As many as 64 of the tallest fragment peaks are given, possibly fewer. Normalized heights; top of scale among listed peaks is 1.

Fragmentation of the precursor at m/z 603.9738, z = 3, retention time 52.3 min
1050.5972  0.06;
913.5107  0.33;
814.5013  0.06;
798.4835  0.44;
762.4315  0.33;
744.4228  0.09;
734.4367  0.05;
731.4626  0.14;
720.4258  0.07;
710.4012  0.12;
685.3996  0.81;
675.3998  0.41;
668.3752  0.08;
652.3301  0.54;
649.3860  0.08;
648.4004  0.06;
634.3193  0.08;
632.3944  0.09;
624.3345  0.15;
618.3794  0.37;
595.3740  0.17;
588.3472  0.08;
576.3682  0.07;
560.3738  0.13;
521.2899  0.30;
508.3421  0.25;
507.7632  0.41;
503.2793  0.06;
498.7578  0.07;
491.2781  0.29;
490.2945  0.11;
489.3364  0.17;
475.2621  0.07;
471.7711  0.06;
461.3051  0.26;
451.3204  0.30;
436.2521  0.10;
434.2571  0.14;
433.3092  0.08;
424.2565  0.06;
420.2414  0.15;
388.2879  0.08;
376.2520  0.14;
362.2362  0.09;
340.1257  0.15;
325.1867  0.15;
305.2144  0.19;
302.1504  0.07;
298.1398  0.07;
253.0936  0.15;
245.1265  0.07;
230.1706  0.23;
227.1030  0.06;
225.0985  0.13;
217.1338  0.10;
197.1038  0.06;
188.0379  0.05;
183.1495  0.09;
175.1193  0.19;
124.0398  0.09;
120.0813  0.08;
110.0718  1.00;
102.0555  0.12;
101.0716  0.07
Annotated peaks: 451.3204: y1; 508.3421: y2; 595.3740: y3; 710.4012: y4; 434.2571: b1; 521.2899: b2; 652.3301: b3; 433.3092: y1-H2O; 503.2793: b2-H2O; 634.3193: b3-H2O; 624.3345: a3; 102.0555: Imm-E; 120.0813: Imm-F; 305.2144: whole tag
Best match: [TMTpro]-ESMPFGM[Oxidation]DSGK[TMTpro], probability 99%
Modifications: a TMTpro tag on the N-terminus, oxidation on M7 and a TMTpro tag on K11
Elemental formula: C65[13C]14H126N14[15N]4O25S2
Theoretical neutral mass: 1808.8934 Da
Matched intensity: 23%
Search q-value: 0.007
Observed mass: 1808.900 Da
Residues whose order the peaks leave open: P4-M7

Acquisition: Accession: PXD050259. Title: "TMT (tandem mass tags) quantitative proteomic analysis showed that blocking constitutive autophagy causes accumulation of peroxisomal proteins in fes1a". The sample material stems from Arabidopsis thaliana. Sample conditions: material: seedlings; medium: MS solid medium. The peptides come from proteins digested with trypsin. The fragmentation method was HCD, and the measurements were made on Q Exactive HF.